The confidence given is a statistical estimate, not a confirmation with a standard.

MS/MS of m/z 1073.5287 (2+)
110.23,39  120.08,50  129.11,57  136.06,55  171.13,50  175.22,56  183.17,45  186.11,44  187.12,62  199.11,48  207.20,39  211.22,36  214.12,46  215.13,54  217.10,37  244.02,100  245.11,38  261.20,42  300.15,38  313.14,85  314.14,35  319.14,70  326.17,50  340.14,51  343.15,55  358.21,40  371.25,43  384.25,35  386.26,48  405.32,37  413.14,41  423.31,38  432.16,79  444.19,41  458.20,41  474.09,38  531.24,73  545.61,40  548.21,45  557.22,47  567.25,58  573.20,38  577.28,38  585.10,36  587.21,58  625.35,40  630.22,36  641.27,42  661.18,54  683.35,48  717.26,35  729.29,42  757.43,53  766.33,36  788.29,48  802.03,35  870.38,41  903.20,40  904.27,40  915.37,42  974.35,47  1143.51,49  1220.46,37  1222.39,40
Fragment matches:
| m/z | ion |
|---|---|
| 175.22 | y1 |
| 187.12 | a2 |
| 215.13 | b2 |
| 319.14 | y3 |
| 432.16 | y4 |
| 531.24 | y5 |
| 557.22 | b5 |
| 630.22 | y6 |
| 729.29 | y7 |
| 915.37 | y9 |
| 1143.51 | y11 |
Hits:
1. DVVNEMGEELDADVVVIGSR - 0.90
Mods: none; Monoisotopic mass: 2145.0260 Da; Precursor mass error: +7.9 ppm; Precursor neutral mass: 2145.043 Da; Residues the ladder does not order: D1-V2, V3-E5, M6-E9, L10-D11, A12-D13, G18-S19

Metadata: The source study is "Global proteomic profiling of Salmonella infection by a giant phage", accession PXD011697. The sample under study is from Salmonella phage SPN3US. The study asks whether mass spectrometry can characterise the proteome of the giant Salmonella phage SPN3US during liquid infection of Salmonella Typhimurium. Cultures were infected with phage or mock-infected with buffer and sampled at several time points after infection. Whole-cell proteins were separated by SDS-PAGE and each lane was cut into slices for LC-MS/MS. Recorded for this sample: material: cells; medium: M9CA medium with glucose. Cleavage enzyme: trypsin. For these measurements the instrument was Orbitrap Fusion Lumos. Expect fragment mass errors of up to 0.5 m/z.